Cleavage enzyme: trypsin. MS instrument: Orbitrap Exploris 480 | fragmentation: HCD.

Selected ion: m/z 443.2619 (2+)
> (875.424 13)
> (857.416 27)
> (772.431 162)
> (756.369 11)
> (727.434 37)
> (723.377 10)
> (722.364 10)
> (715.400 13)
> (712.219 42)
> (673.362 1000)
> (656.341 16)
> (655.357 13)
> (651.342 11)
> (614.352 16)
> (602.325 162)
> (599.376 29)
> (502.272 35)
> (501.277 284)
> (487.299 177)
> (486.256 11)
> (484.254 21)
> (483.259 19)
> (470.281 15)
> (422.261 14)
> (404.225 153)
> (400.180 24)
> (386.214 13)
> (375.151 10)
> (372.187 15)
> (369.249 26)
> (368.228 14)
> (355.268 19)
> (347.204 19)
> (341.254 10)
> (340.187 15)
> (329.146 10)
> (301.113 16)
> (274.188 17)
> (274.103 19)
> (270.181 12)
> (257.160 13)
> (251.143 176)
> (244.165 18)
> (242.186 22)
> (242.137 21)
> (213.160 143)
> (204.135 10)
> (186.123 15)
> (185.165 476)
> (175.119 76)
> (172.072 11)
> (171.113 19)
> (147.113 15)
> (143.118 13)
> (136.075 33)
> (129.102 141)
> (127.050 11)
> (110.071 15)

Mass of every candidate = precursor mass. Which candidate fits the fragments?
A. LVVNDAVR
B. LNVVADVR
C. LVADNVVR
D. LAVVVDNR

Answer C: LVADNVVR.

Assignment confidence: confident
Fragment annotation: internal VA-CO 143.118 | internal VA 171.113 | y1 175.119 | a2 185.165 | b2 213.160 | y2-NH3 257.160 | y2 274.188 | internal ADN 301.113 | internal DNV 329.146 | internal VADN 400.180 | y4 487.299 | y5 602.325 | y6-H2O 655.357 | y6-NH3 656.341 | y6 673.362 | y7 772.431